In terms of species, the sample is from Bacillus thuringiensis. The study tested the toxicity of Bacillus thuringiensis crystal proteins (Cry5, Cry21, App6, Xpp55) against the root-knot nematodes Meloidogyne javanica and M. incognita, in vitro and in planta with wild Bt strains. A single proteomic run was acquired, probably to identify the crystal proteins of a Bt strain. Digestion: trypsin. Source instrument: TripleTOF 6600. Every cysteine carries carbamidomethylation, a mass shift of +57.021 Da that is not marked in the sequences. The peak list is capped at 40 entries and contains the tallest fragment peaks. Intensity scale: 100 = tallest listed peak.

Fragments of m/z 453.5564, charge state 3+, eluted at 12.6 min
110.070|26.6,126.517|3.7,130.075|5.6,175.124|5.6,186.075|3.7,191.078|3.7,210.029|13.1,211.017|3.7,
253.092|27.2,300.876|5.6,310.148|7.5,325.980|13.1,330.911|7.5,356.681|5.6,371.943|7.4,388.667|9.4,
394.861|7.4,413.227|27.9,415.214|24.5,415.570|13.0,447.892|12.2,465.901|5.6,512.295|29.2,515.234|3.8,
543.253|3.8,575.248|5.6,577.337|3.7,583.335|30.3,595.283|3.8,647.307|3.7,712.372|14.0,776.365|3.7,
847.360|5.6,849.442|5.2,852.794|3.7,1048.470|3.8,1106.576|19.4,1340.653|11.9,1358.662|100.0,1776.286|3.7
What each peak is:
mz,ion
1358.662,precursor
583.335,y5
512.295,y4
413.227,y3
253.092,b2
110.070,Imm-H
415.214,y10+++
1106.576,y9
712.372,y6
388.667,b6++
847.360,b7
849.442,y7
515.234,b9-H2O++
Proposed sequence: DHKEHEAVTHR (99%)
Elemental formula: C56H87N21O19 | Calculated mass: 1357.6487 Da | Precursor mass error: -1.0 ppm | Share of listed intensity explained: 65% | Bond coverage: 7 of 10 | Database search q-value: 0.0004 | Neutral mass: 1357.647 Da | Order taken from the database: K3-E4, T9-R11